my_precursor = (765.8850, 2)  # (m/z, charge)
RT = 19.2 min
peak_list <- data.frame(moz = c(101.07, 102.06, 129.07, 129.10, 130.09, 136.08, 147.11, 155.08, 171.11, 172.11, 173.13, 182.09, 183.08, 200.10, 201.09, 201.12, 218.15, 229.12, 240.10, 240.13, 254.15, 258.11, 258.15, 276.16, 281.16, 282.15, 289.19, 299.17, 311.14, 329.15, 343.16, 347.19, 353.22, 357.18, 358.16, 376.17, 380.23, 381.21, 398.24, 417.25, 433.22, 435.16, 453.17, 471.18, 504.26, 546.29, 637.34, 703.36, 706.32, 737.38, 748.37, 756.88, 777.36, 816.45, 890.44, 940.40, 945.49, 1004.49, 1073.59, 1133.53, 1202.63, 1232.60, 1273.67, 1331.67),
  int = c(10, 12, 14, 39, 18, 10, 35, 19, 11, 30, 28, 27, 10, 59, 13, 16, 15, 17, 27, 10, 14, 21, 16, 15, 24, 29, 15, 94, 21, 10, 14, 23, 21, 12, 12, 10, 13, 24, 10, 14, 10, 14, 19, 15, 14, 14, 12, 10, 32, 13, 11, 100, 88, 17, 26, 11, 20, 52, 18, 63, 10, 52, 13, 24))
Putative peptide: EQAEKELNELAEK, very high, 99%
PTMs: none
Chemical formula: C64H107N17O26
Theoretical neutral mass: 1529.7573 Da
Precursor error: -1.2 ppm
Measured neutral mass: 1529.755 Da
Ions assigned: 147.11 [y1] | 276.16 [y2] | 347.19 [y3] | 703.36 [y6] | 816.45 [y7] | 945.49 [y8] | 1073.59 [y9] | 1202.63 [y10] | 1273.67 [y11] | 637.34 [y11++] | 258.11 [b2] | 329.15 [b3] | 129.10 [y1-H2O] | 130.09 [y1-NH3] | 258.15 [y2-H2O] | 240.10 [b2-H2O] | 311.14 [b3-H2O] | 102.06 [a1] | 756.88 [p-H2O++] | 357.18 [int. ELN] | 101.07 [imm. Q]

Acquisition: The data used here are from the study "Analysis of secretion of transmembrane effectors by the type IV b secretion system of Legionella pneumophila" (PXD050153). The sample comes from Legionella pneumophila. Digestion of the proteins employed trypsin. The spectra come from Q Exactive, and fragmentation was by HCD.